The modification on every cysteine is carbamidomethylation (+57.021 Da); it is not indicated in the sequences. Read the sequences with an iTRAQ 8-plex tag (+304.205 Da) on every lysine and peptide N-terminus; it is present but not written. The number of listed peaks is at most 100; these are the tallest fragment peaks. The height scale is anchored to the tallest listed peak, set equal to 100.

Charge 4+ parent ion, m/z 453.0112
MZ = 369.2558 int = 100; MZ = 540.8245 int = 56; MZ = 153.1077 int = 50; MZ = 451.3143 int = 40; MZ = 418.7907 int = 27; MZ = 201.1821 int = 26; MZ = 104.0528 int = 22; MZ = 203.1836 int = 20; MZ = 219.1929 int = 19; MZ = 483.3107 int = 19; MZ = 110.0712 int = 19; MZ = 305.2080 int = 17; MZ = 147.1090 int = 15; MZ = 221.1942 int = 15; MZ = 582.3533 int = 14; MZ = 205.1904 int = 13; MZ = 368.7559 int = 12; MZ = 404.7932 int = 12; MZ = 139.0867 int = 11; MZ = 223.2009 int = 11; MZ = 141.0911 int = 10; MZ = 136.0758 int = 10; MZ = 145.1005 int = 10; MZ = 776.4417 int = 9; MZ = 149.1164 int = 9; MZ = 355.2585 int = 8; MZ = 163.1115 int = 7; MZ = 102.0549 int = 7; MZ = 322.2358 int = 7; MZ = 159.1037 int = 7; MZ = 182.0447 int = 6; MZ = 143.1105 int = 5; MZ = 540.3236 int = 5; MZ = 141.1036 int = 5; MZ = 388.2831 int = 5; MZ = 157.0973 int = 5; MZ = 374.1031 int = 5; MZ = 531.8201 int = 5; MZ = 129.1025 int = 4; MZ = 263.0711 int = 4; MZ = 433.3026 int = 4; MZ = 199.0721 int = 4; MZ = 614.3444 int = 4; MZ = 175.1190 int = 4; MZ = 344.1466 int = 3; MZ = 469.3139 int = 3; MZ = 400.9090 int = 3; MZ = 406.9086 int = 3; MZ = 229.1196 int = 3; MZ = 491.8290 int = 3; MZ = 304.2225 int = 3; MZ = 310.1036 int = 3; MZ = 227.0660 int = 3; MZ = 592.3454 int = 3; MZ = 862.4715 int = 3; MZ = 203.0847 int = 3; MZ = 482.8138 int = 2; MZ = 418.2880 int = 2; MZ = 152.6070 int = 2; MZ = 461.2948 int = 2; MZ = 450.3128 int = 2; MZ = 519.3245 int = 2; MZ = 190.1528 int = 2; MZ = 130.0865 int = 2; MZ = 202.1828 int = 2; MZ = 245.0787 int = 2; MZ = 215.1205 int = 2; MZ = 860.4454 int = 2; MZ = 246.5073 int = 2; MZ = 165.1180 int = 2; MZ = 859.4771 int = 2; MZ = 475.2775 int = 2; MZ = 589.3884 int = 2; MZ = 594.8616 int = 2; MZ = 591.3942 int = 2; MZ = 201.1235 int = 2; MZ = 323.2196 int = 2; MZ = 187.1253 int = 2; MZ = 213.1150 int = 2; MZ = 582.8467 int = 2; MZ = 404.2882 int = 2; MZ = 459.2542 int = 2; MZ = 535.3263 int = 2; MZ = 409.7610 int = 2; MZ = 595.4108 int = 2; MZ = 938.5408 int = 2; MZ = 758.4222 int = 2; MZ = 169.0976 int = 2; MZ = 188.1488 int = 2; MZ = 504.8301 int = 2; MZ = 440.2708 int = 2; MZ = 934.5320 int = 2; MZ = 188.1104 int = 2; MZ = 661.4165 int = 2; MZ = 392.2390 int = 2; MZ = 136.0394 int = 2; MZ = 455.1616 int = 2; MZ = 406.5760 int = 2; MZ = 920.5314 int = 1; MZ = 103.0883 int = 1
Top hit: KVEDM[Oxidation]MK
Certainty: secure
Mods: oxidation on M5; Formula: C57[13C]21H137N18[15N]3O22S2; Theoretical neutral mass: 1808.0304 Da; Mass error: -8.1 ppm; Bonds covered: 6 of 6; Order taken from the database: none
Assigned peaks: 451.3143 is y1 | 582.3533 is y2 | 369.2558 is b1 2+ | 418.7907 is b2 2+ | 483.3107 is b3 2+ | 540.8245 is b4 2+ | 614.3444 is b5 2+ | 433.3026 is y1-H2O | 531.8201 is b4-H2O 2+ | 102.0549 is imm. E | 104.0528 is imm. M | 305.2080 is tag ion

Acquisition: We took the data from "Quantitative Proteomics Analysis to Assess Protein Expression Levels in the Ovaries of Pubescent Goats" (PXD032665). Sample: Capra hircus. Conditions of this sample: strain: Anhui white goat; material: ovary; itraq mix: prepubertal and pubertal ovaries. The protease used was trypsin. Instrument for these spectra: Q Exactive HF.